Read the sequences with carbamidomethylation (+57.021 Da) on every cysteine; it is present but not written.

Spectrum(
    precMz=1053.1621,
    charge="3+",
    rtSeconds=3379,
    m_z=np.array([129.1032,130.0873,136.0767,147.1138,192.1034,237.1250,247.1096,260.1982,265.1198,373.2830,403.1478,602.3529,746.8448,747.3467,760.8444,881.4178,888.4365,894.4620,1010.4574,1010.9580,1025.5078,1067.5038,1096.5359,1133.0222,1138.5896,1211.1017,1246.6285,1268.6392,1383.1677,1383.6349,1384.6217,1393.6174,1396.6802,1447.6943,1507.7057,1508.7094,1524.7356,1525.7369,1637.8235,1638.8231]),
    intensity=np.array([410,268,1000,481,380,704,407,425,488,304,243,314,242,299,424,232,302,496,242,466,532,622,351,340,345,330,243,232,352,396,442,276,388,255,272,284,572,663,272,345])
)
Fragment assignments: 129.1032 = y(1)-H2O+ | 130.0873 = y(1)-NH3+ | 136.0767 = immonium Y | 147.1138 = y(1)+ | 237.1250 = a(2)+ | 247.1096 = b(2)-H2O+ | 260.1982 = y(2)+ | 265.1198 = b(2)+ | 373.2830 = y(3)+ | 403.1478 = int TEGD | 602.3529 = y(5)+ | 760.8444 = b(14)++ | 881.4178 = b(16)++ | 894.4620 = y(7)+ | 1010.4574 = b(18)++ | 1010.9580 = b(18)++ M+1 | 1025.5078 = y(8)+ | 1138.5896 = y(9)+ | 1396.6802 = y(11)+ | 1507.7057 = y(12)-NH3+ | 1508.7094 = y(12)-NH3+ M+1 | 1524.7356 = y(12)+ | 1525.7369 = y(12)+ M+1 | 1637.8235 = y(13)+ | 1638.8231 = y(13)+ M+1
Proposed sequence: YTEGDTATKGDLMHIQEELMYENDLLK
Confidence: confident, 99%
Modified residues: none; Calculated mass: 3156.4631 Da; Precursor error: +0.4 ppm; Intensity explained: 68%; Bonds covered: 11 of 26; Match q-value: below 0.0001; Order not fixed by the main ion series: Y1-T2, E3-H14, Y21-E22, N23-D24

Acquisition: Enzyme used for proteolysis: trypsin. The mass spectrometer used was Orbitrap Exploris 480, with HCD as the fragmentation method.